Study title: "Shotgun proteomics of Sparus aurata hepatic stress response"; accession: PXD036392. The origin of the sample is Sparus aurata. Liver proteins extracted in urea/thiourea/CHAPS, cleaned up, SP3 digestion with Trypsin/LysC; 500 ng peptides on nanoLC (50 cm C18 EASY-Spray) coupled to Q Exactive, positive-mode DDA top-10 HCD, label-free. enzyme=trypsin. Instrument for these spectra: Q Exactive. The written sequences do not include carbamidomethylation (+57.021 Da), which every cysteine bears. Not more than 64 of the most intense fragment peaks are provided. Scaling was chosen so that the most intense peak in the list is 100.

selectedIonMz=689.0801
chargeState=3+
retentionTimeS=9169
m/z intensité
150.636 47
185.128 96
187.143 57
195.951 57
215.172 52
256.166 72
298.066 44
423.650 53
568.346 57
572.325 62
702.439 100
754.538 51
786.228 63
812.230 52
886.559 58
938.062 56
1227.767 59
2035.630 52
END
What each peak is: 702.44 y6, 886.56 y8 +AL, 185.13 b2 +AL, 256.17 b3 +A, 568.35 b6 +IAQ
ID: ALAIAQQADIIAALTLEVLK (fairly high, 90%)
PTMs: none | Chemical formula: C94H165N23O28 | Mass error: -0.5 ppm | Intensity explained: 35% | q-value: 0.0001 | From protein: Histidine ammonia-lyase (HAL, A0A671U271) | Organism: Sparus aurata | Measured neutral mass: 2064.218 Da